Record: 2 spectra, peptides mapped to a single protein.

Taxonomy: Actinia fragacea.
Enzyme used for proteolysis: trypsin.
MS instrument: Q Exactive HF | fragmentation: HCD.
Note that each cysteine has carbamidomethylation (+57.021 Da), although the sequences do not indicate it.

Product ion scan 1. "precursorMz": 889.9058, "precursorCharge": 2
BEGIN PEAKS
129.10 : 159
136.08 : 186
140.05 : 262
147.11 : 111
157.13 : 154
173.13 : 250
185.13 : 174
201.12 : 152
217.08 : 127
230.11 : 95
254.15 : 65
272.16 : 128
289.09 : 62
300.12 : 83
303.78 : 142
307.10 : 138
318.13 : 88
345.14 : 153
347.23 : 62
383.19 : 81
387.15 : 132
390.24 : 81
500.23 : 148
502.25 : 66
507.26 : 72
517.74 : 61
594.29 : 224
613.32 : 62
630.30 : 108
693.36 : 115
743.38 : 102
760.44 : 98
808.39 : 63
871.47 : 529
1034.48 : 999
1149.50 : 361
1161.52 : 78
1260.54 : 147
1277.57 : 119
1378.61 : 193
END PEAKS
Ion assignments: 147.11: y1 | 347.23: y3 | 507.26: y4 | 594.29: y5 | 693.36: y6 | 808.39: y7 | 1034.48: y9 | 517.74: y9(2+) | 1149.50: y10 | 1277.57: y11 | 1378.61: y12 | 185.13: b2 | 272.16: b3 | 502.25: b5 | 129.10: y1-H2O | 1260.54: y11-NH3 | 254.15: b3-H2O | 383.19: b4-H2O | 157.13: a2 | 173.13: internal-LS-CO | 201.12: internal-LS | 217.08: internal-SE | 230.11: internal-TQ | 300.12: internal-SET-H2O | 318.13: internal-SET | 345.14: internal-TQD
Likeliest peptide: ALSETQDPEDVSCTVK (99%)

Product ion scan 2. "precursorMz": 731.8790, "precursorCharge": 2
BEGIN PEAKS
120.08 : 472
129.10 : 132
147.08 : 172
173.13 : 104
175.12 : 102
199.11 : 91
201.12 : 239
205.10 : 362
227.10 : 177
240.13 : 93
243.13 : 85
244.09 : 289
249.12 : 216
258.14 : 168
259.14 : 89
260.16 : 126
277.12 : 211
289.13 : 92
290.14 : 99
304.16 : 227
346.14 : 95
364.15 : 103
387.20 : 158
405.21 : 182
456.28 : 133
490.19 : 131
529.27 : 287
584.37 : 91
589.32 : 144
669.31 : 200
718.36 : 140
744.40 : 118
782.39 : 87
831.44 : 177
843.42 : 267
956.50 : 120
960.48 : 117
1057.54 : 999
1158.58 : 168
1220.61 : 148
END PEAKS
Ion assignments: 147.08: y1 | 260.16: y2 | 456.28: y4 | 584.37: y5 | 744.40: y6 | 277.12: b2 | 364.15: b3 | 243.13: y2-NH3 | 346.14: b3-H2O | 249.12: a2 | 120.08: immonium F
Likeliest peptide: FESLELCKPVLQ (99%)

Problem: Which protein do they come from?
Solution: Clathrin heavy chain (LOC116303332, A0A6P8IR16, Actinia tenebrosa).